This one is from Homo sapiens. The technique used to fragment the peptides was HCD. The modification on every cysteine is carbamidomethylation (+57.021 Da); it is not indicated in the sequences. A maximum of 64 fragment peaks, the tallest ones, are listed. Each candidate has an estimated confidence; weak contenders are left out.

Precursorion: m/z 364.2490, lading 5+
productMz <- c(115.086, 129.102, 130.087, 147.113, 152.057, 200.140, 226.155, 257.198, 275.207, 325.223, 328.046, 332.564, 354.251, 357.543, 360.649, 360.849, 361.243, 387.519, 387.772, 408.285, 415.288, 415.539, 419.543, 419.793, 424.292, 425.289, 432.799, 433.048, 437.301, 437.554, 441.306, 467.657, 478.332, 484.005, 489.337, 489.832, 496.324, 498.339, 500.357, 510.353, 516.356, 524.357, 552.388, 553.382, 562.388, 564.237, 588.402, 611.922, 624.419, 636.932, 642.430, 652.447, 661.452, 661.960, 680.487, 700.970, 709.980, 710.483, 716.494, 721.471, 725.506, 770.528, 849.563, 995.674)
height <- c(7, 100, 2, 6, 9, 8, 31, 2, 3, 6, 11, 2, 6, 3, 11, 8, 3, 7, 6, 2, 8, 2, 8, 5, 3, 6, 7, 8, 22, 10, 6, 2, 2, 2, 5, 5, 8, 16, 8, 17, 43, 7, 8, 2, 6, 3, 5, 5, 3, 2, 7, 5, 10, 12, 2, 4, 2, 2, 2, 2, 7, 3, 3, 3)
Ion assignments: 147.113 [y1], 275.207 [y2], 642.430 [y6], 770.528 [y7], 995.674 [y9], 498.339 [y9(2+)], 332.564 [y9(3+)], 661.452 [y12(2+)], 441.306 [y12(3+)], 709.980 [y13(2+)], 516.356 [y14(3+)], 200.140 [b2], 496.324 [b5], 624.419 [b6], 524.357 [b10(2+)], 588.402 [b11(2+)], 652.447 [b12(2+)], 129.102 [y1-H2O], 130.087 [y1-NH3], 257.198 [y2-H2O], 354.251 [y3-H2O], 425.289 [y4-H2O], 489.832 [y9-NH3(2+)], 360.649 [precursor-H2O(5+)], 360.849 [precursor-NH3(5+)], 325.223 [PKV internal], 424.292 [PKVV internal], 552.388 [PKVVK internal], 661.960 [y12(2+) iso1], 710.483 [y13(2+) iso1]
Assignment: KAAKPKVVKPKKAAPKK
Confidence in the match: very high
Close rivals: none found
PTMs: none
Elemental formula: C85H157N25O18
Theoretical neutral mass: 1816.2138 Da
Mass error: -2.9 ppm
Matched intensity: 58%
Cleavages seen: 11 of 16
Protein match: Histone H1.2 (H1-2, P16403)
Observed mass: 1816.209 Da
Order not shown by the fragments: K1-A2, K9-P10, A13-P15